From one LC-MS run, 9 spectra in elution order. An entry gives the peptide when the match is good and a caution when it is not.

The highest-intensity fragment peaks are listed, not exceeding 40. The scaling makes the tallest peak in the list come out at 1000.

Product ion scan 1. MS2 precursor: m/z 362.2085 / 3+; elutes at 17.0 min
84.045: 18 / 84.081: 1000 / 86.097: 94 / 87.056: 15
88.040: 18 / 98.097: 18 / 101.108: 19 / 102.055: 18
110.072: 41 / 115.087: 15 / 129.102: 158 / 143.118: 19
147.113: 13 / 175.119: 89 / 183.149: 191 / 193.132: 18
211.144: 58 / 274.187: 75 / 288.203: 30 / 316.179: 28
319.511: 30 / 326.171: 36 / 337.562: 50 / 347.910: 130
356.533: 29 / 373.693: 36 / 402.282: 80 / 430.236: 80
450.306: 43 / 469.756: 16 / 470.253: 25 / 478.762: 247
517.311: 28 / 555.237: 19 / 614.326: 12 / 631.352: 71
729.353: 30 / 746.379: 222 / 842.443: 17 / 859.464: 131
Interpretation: KPLDNDKVR (confidence 0.99)
Peak identities:
- imm. K-17, 84.081
- imm. L/I, 86.097
- imm. N, 87.056
- imm. D, 88.040
- a1, 101.108
- y1, 175.119
- int PL-28, 183.149
- y3-17^2, 193.132
- int PL, 211.144
- y2, 274.187
- y5^2, 316.179
- y8^3, 319.511
- int PLD, 326.171
- precursor-17^3, 356.533
- y6^2, 373.693
- y3, 402.282
- y7^2, 430.236
- y8-18^2, 469.756
- y8-17^2, 470.253
- y8^2, 478.762
- y4, 517.311
- int PLDND, 555.237
- y5-17, 614.326
- y5, 631.352
- y6-17, 729.353
- y6, 746.379
- y7-17, 842.443
- y7, 859.464

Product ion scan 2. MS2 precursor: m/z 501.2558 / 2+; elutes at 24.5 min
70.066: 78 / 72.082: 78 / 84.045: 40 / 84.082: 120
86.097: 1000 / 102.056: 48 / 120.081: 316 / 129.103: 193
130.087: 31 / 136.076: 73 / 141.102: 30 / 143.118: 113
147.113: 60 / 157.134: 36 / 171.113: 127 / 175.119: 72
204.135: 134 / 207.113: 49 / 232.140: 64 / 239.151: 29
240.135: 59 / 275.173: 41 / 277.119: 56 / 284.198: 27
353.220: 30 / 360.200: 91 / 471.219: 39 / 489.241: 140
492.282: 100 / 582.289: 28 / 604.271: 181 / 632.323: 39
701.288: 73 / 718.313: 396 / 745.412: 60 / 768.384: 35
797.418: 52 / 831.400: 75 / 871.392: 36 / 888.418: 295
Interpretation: LGLNDEQGR (confidence 0.99)
Peak identities:
- imm. E-18, 84.045
- imm. L/I, 86.097
- imm. E, 102.056
- a2, 143.118
- b2, 171.113
- y1, 175.119
- y2, 232.140
- b3, 284.198
- y3, 360.200
- y4, 489.241
- y5, 604.271
- y6-17, 701.288
- y6, 718.313
- y7, 831.400
- y8-17, 871.392
- y8, 888.418

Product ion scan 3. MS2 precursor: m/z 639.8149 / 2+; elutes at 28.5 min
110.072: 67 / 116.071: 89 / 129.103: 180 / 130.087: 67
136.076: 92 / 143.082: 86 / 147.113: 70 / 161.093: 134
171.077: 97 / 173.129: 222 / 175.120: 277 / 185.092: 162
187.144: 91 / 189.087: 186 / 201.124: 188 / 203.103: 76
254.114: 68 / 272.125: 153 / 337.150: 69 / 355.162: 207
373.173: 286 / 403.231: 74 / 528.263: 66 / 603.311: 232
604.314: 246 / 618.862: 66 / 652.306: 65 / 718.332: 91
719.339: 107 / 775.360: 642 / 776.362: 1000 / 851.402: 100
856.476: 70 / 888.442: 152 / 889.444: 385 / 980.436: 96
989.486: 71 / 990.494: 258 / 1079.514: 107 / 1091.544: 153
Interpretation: STTTIGDAEIDR (confidence 0.99)
Peak identities:
- a2, 161.093
- b2-18, 171.077
- y1, 175.120
- b2, 189.087
- b3-18, 272.125
- b4-18, 373.173
- y3, 403.231
- y5, 603.311
- y6, 718.332
- y7, 775.360
- y8, 888.442
- b10, 989.486

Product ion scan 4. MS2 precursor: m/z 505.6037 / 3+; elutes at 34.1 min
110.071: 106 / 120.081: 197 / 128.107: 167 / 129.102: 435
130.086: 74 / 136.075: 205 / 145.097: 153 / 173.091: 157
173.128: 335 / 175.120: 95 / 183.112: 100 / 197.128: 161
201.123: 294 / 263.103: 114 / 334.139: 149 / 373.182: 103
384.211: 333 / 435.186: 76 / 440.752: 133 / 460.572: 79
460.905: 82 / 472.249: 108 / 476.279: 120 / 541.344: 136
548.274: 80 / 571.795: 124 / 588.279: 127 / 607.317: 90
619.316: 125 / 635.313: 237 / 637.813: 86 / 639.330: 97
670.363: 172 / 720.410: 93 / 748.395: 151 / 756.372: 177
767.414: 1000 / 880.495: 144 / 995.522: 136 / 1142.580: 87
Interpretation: VTTAFDLPGHTTVR (confidence 0.99)
Peak identities:
- imm. H, 110.071
- imm. F, 120.081
- int TA-28, 145.097
- int TA, 173.091
- a2, 173.128
- y1, 175.120
- b2-18, 183.112
- b2, 201.123
- int FD, 263.103
- int AFD, 334.139
- y7^2, 384.211
- int TAFD, 435.186
- y8^2, 440.752
- y4, 476.279
- y10^2, 571.795
- y11^2, 607.317
- b6, 635.313
- y6, 670.363
- b7, 748.395
- y7, 767.414
- y8, 880.495
- y9, 995.522
- y10, 1142.580

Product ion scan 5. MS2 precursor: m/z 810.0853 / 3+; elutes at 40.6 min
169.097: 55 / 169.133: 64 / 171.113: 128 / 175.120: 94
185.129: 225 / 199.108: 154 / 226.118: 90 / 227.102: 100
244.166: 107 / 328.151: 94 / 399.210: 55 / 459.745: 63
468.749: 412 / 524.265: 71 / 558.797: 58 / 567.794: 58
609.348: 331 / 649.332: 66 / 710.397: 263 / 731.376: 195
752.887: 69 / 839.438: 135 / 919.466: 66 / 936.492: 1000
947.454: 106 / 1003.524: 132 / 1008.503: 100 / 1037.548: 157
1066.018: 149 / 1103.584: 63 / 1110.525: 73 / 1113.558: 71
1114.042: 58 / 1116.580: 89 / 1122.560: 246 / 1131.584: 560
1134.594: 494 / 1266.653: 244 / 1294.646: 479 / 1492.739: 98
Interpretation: AILDTFRDAQYPTPETPLSHR (confidence 0.70); AILDTFRDAQYPTPETPISHR (confidence 0.30)
The I/L forms fit the peaks equally well.
Peak identities, taking the likeliest candidate:
- int PT-28, 171.113
- y1, 175.120
- b2, 185.129
- int PT, 199.108
- int PE, 227.102
- int TPE, 328.151
- y3, 399.210
- y8-18^2, 459.745
- y8^2, 468.749
- y10-18^2, 558.797
- y10^2, 567.794
- y5, 609.348
- y11^2, 649.332
- y6, 710.397
- y7, 839.438
- y8-17, 919.466
- y8, 936.492
- b9, 1003.524
- y17^2, 1008.503
- y9, 1037.548
- y18^2, 1066.018
- a10, 1103.584
- y19-17^2, 1114.042
- y10-18, 1116.580
- y19^2, 1122.560
- b10, 1131.584
- y10, 1134.594
- a11, 1266.653
- b11, 1294.646
- b13, 1492.739

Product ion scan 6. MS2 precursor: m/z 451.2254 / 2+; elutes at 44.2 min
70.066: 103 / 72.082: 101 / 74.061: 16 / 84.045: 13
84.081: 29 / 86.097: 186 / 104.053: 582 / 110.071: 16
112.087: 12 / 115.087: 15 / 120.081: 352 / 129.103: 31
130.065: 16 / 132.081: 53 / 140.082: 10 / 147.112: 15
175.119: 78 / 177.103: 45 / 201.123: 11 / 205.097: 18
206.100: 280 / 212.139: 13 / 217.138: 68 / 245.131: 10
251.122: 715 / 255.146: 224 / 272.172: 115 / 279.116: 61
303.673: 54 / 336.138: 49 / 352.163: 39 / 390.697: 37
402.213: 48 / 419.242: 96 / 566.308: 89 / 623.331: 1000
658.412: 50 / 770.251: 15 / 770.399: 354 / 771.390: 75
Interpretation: MFGFFPR (confidence 0.99)
Peak identities:
- imm. P, 70.066
- imm. M, 104.053
- imm. R-17, 112.087
- imm. F, 120.081
- y1, 175.119
- int FG-28, 177.103
- int FG, 205.097
- int FP, 245.131
- a2, 251.122
- y2-17, 255.146
- y2, 272.172
- b2, 279.116
- b3, 336.138
- int FGF, 352.163
- y3-17, 402.213
- y3, 419.242
- y4, 566.308
- y5, 623.331
- y6, 770.399

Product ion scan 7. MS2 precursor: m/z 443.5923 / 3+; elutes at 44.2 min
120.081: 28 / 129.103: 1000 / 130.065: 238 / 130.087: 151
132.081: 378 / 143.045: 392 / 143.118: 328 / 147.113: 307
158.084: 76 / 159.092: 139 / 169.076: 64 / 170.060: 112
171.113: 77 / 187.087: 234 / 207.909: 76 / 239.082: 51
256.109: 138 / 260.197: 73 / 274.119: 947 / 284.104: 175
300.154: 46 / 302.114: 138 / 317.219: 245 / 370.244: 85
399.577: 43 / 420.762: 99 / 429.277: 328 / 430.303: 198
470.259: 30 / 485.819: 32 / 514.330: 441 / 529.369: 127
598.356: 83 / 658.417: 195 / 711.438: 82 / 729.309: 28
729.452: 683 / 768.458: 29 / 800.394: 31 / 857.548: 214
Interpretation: DWGLKAEVLGLK (confidence 0.99)
Peak identities:
- y1-18, 129.103
- y1-17, 130.087
- int GL-28, 143.118
- y1, 147.113
- imm. W, 159.092
- int GL, 171.113
- y2, 260.197
- a2, 274.119
- b2-18, 284.104
- int AEV, 300.154
- b2, 302.114
- y3, 317.219
- int GLKA, 370.244
- y8-17^2, 420.762
- y8^2, 429.277
- y4, 430.303
- y9^2, 485.819
- y10^2, 514.330
- y5, 529.369
- y6, 658.417
- y7-18, 711.438
- y7, 729.452
- b7, 800.394
- y8, 857.548

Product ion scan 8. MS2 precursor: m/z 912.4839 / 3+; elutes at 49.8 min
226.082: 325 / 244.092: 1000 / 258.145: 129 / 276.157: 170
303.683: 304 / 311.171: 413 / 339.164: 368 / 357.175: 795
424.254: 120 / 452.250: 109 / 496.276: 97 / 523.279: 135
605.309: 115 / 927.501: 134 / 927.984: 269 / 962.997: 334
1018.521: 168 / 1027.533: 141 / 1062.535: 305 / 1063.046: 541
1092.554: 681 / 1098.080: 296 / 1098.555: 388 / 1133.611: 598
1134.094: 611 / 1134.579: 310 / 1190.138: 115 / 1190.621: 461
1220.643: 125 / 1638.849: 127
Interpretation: ENIIAAAQAGASGYVVKPFTAATLDEK (confidence 0.90)
Peak identities:
- b2-18, 226.082
- b2, 244.092
- y2-18, 258.145
- y2, 276.157
- b3-18, 339.164
- b3, 357.175
- b4-18, 452.250
- b5-18, 523.279
- y5, 605.309
- y18^2, 927.501
- y19^2, 962.997
- y20-17^2, 1018.521
- y21^2, 1062.535
- y10, 1092.554
- y22^2, 1098.080
- y23^2, 1133.611
- y24^2, 1190.138
- y11, 1220.643
- y15, 1638.849

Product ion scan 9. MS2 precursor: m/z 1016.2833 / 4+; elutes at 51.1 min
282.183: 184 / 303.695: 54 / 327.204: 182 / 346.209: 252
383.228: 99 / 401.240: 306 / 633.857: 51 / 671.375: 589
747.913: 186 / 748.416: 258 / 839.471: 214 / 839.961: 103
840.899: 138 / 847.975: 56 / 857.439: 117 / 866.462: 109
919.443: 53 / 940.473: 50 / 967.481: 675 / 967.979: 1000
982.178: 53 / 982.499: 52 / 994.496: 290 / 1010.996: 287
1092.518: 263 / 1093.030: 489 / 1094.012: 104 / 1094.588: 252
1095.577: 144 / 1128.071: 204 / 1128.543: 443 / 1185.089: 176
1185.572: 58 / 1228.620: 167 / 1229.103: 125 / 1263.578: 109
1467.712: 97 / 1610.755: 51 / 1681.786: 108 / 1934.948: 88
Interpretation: ISVTPTKPLSNQLDLSLAYSPGVAAAC(+57.02)EAIHADPLDAQK (confidence 0.90)
Peak identities:
- b3-18, 282.183
- int PTK, 327.204
- y3, 346.209
- b4-18, 383.228
- b4, 401.240
- b12^2, 633.857
- y6, 671.375
- b14^2, 747.913
- b14^2 isotope, 748.416
- b16-17^2, 839.471
- y16^2, 840.899
- b16^2, 847.975
- y8, 857.439
- y19^2, 967.481
- y19^2 isotope, 967.979
- y9, 994.496
- y20^2, 1010.996
- y21^2, 1092.518
- y13, 1467.712

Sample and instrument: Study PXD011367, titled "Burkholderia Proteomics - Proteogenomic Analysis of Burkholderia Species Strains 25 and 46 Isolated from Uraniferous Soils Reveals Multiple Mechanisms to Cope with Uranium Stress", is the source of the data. The sample analysed here came from Burkholderia sp. H5.7(2011). Recorded for this sample: strain: SRS-46; genome: SAMN08567954; material: cells; treatment: untreated (no uranium); dose: 0 µM uranium; time: 1 day; medium: 4 M medium with 0.04% yeast extract. The digesting enzyme was trypsin. Note that the instrument was Q Exactive.